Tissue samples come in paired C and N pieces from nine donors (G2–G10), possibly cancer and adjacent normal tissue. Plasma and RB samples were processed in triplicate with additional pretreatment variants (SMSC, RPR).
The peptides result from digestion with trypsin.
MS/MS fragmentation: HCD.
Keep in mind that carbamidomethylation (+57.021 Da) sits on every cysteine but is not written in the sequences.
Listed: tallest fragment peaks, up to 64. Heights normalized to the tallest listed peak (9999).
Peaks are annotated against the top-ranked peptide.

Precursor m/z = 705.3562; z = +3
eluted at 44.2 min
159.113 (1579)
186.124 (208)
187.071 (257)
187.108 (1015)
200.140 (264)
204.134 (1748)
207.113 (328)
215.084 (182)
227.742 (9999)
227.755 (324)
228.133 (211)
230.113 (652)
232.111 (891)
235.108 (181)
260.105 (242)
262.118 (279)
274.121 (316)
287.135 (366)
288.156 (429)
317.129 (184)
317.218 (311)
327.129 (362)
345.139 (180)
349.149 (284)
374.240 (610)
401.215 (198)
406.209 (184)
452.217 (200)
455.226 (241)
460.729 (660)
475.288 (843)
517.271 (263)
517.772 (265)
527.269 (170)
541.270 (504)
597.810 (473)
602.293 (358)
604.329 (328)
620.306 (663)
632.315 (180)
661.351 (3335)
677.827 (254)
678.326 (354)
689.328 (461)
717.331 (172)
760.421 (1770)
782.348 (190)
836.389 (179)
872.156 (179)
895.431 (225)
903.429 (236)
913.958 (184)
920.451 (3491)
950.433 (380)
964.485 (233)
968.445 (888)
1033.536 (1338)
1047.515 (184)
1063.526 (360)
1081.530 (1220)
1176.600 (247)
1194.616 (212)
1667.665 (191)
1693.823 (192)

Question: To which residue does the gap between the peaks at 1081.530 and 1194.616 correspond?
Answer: Peak-to-peak difference 113.086; matches leucine or isoleucine (L/I), residue mass 113.084.

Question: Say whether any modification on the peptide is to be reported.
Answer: No modification to report.

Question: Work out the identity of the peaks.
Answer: 204.134 [y2] | 317.218 [y3] | 159.113 [y3^2] | 374.240 [y4] | 475.288 [y5] | 604.329 [y6] | 661.351 [y7] | 760.421 [y8] | 920.451 [y9] | 460.729 [y9^2] | 1033.536 [y10] | 517.271 [y10^2] | 913.958 [y17^2] | 964.485 [y18^2] | 187.108 [b2] | 288.156 [b3] | 620.306 [b6] | 968.445 [b9] | 1081.530 [b10] | 1194.616 [b11] | 186.124 [y2-H2O] | 903.429 [y9-NH3] | 452.217 [y9-NH3^2] | 455.226 [b5-H2O] | 602.293 [b6-H2O] | 689.328 [b7-H2O] | 836.389 [b8-H2O] | 950.433 [b9-H2O] | 1063.526 [b10-H2O] | 1176.600 [b11-H2O] | 187.071 [internal GE] | 200.140 [internal NI-CO] | 207.113 [internal FS-CO] | 228.133 [internal NI] | 230.113 [internal TQ] | 232.111 [internal CV-CO] | 235.108 [internal FS] | 260.105 [internal CV] | 262.118 [internal FN] | 274.121 [internal LC] | 287.135 [internal TQG] | 317.129 [internal CVG] | 345.139 [internal GETG] | 349.149 [internal SFN] | 517.772 [y10^2+i]

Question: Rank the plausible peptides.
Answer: SVTQGFSFNILCVGETGIGK
Reliability: confident

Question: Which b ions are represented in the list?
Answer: b2, b3, b6, b9, b10 and b11.

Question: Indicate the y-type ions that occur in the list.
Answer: y2, y3, y4, y5, y6, y7, y8, y9, y10, y17 and y18.

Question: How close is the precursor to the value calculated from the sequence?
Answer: The mass error is -2.2 ppm, as the calculated m/z is 705.3577.